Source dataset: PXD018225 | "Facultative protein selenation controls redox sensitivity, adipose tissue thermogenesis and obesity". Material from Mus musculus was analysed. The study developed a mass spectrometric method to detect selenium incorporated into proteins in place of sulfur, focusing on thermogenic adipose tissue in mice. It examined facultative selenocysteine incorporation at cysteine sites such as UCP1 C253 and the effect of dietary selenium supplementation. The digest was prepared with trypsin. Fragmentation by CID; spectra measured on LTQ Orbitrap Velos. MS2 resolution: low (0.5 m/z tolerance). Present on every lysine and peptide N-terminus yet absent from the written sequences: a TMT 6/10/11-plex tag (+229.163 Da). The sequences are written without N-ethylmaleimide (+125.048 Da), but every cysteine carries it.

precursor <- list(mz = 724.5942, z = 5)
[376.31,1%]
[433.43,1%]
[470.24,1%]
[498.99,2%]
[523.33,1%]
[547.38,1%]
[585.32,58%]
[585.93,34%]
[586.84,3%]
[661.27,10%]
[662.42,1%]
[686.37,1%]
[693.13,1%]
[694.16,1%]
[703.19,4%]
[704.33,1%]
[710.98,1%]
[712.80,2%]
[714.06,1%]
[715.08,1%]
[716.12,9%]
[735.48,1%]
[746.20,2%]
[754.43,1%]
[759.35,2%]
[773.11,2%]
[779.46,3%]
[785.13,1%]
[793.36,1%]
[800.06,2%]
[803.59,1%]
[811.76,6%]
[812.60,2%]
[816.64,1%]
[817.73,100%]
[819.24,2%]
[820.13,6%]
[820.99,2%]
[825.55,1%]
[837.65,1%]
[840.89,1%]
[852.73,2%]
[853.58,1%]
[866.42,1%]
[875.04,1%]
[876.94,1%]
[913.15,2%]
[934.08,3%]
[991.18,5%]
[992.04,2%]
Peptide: IPEQSVLLLHACAHNPTGVDPRPEQWK 99%
Modified residues: only the fixed ones; Mass error: +4.5 ppm; Intensity explained: 65%; Protein's organism: Mus musculus
Ion assignments:
* 585.32 = y13 3+ or y7 2+
* 661.27 = b15 3+
* 716.12 = b11 2+
* 800.06 = y18 3+
* 817.73 = b20 3+
* 820.13 = y12 2+
* 934.08 = b14 2+
* 991.18 = b15 2+